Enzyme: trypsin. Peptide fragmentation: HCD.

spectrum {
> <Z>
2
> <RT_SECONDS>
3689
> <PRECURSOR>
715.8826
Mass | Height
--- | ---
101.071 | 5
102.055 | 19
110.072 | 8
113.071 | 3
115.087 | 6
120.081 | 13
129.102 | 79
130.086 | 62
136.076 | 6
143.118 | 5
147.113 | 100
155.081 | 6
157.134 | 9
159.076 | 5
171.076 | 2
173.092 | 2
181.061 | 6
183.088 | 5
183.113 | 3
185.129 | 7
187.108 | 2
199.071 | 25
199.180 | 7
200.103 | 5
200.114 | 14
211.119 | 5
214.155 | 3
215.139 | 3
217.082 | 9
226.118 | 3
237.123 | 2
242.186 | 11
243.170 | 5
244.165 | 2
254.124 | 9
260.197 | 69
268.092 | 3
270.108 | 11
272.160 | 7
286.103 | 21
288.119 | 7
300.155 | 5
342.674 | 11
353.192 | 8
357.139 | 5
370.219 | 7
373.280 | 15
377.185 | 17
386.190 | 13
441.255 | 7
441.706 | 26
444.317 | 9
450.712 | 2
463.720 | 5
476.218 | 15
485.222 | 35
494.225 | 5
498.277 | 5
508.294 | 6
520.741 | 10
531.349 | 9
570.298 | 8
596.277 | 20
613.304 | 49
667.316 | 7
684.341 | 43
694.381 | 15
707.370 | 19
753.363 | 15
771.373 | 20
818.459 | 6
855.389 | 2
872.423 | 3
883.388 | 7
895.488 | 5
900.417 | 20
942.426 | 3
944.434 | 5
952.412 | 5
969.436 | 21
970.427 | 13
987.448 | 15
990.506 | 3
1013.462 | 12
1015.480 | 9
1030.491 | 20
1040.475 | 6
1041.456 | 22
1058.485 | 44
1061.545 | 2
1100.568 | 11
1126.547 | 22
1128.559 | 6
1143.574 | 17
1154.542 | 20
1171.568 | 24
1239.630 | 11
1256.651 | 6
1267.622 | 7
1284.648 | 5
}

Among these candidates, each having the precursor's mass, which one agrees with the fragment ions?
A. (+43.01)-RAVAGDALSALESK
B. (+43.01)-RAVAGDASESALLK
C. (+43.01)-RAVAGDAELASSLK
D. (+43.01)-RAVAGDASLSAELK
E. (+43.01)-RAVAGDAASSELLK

Best fit: B
The number of matched b and y ions is 12 for A, 24 for B, 14 for C, 16 for D and 16 for E.

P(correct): 85%
Peak identities:
mz,ion
147.113,y1
260.197,y2
373.280,y3
444.317,y4
531.349,y5
818.459,y8
990.506,y10
1061.545,y11
200.114,b1
370.219,b3
441.255,b4
498.277,b5
613.304,b6
684.341,b7
342.674,b7++
771.373,b8
386.190,b8++
900.417,b9
450.712,b9++
987.448,b10
494.225,b10++
1058.485,b11
1171.568,b12
1284.648,b13
129.102,y1-H2O
130.086,y1-NH3
242.186,y2-H2O
243.170,y2-NH3
254.124,b2-NH3
353.192,b3-NH3
596.277,b6-NH3
667.316,b7-NH3
753.363,b8-H2O
377.185,b8-H2O++
883.388,b9-NH3
441.706,b9-H2O++
969.436,b10-H2O
970.427,b10-NH3
485.222,b10-H2O++
1040.475,b11-H2O
1041.456,b11-NH3
520.741,b11-H2O++
1154.542,b12-NH3
1267.622,b13-NH3
872.423,a9
1030.491,a11
1143.574,a12
1256.651,a13
707.370,prec-NH3++
157.134,int AL-CO
159.076,int AS
185.129,int AL
199.071,int SE-H2O
217.082,int SE
270.108,int ASE-H2O
272.160,int SAL
288.119,int ASE
102.055,immonium E